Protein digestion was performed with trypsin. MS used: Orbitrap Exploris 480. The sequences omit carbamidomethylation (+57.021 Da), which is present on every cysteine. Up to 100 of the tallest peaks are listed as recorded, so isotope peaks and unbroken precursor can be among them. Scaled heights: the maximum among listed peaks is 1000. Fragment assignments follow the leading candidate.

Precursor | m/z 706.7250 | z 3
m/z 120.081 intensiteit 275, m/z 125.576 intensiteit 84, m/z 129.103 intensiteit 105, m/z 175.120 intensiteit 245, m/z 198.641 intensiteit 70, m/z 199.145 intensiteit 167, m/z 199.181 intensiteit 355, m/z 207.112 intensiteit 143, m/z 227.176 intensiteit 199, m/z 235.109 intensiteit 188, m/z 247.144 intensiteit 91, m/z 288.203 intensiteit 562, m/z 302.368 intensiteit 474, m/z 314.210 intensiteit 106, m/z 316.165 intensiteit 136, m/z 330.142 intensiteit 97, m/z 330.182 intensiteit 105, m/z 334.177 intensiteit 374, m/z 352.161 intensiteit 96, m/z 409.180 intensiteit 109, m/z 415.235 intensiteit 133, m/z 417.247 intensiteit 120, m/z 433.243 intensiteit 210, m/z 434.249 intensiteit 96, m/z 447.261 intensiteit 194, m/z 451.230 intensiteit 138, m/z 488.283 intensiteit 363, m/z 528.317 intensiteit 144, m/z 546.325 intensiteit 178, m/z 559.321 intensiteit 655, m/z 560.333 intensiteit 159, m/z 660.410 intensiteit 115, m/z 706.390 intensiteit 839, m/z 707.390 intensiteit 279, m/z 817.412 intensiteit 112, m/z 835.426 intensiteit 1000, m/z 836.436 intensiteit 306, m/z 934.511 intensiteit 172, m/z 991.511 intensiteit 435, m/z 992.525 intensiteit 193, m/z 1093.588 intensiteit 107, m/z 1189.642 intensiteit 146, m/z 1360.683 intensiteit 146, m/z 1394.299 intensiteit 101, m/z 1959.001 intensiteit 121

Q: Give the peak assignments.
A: 175.120 is y1 +R | 288.203 is y2 +L | 417.247 is y3 +E | 488.283 is y4 +A | 559.321 is y5 +A | 835.426 is y7 +EF | 934.511 is y8 +V | 991.511 is y9 +G | 1189.642 is y11 +PT | 1360.683 is y14 +GGG | 227.176 is b2 +LL | 314.210 is b3 +S | 817.412 is y7-H2O | 199.181 is a2 | 199.145 is internal-VV | 207.112 is internal-SF-CO | 235.109 is internal-SF | 247.144 is internal-FV | 316.165 is internal-SFV-H2O | 334.177 is internal-SFV | 433.243 is internal-SFVV | 447.261 is internal-LSFV | 120.081 is imm. F | 434.249 is internal-SFVV iso1 | 836.436 is y7 iso1

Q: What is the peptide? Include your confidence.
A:
1. LLSFVVVGGGPTGVEFAAELR, 99%